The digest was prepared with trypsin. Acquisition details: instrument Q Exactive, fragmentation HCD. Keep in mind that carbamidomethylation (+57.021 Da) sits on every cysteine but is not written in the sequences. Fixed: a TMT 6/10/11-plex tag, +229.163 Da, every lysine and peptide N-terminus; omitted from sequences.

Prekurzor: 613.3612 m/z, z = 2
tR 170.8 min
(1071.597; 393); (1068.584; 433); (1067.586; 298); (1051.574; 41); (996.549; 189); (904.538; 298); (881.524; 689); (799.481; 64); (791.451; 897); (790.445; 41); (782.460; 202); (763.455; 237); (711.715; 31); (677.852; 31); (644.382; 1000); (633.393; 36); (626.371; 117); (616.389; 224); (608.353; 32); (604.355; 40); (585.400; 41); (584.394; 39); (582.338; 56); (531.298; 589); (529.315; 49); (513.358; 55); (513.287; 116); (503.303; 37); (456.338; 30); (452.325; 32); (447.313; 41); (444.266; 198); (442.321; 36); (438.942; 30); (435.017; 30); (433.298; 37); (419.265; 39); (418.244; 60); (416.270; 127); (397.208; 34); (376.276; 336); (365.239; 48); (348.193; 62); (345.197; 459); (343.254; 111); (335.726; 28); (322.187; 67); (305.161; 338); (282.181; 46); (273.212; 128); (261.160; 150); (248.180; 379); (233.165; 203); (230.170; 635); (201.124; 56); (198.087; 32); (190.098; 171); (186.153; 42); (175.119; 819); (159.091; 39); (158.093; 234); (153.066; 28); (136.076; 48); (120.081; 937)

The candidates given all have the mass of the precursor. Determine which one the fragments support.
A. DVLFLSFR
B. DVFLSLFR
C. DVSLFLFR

Choose C, DVSLFLFR.

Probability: 99%
Fragment ions: 120.081: imm(F), 158.093: y1-NH3, 175.119: y1, 201.124: int(SL), 230.170: cleaved tag, 233.165: int(LF-CO), 261.160: int(LF), 305.161: y2-NH3, 322.187: y2, 345.197: b1, 348.193: int(SLF), 416.270: a2, 418.244: y3-NH3, 444.266: b2, 503.303: a3, 513.287: b3-H2O, 531.298: b3, 582.338: y4, 604.355: parent-H2O++, 616.389: a4, 626.371: b4-H2O, 644.382: b4, 763.455: a5, 782.460: y6, 791.451: b5, 881.524: y7, 904.538: b6